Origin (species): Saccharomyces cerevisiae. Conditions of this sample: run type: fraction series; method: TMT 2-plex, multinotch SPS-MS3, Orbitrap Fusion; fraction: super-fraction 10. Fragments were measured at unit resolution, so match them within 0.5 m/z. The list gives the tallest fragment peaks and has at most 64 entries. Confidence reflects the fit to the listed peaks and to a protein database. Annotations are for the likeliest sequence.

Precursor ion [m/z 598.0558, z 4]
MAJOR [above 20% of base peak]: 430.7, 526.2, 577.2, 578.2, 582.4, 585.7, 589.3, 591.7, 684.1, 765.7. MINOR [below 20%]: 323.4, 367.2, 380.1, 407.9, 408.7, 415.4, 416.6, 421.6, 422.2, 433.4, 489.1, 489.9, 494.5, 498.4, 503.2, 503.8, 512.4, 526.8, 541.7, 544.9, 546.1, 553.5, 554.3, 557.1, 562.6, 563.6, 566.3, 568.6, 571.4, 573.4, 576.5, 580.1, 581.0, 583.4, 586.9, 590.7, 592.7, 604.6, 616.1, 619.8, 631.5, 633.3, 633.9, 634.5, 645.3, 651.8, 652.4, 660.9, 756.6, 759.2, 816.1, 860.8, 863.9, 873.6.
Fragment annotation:
- 323.4: b3++
- 367.2: b1
- 380.1: b4++
- 430.7: b5++
- 512.4: b6++ or b2-H2O
- 526.2: y6++
- 562.6: b7++
- 633.3: y8++
- 645.3: b3
- 684.1: y9++
- 759.2: b4
- 765.7: y10++
- 816.1: y11++
Proposed peptide: [+229.1629]-HYDNTYTTIWK[+229.1629]DM[+15.9949]AR
Confidence in the match: 0.99
Formula: C101[13C]8H163N25[15N]2O31S | Error: +0.1 ppm | Source protein: Chromatin-remodeling ATPase INO80 (INO80, P53115) | Species: Saccharomyces cerevisiae | Neutral mass: 2388.194 Da | Order taken from the database: Y2-D3, T8-I9, W10-R15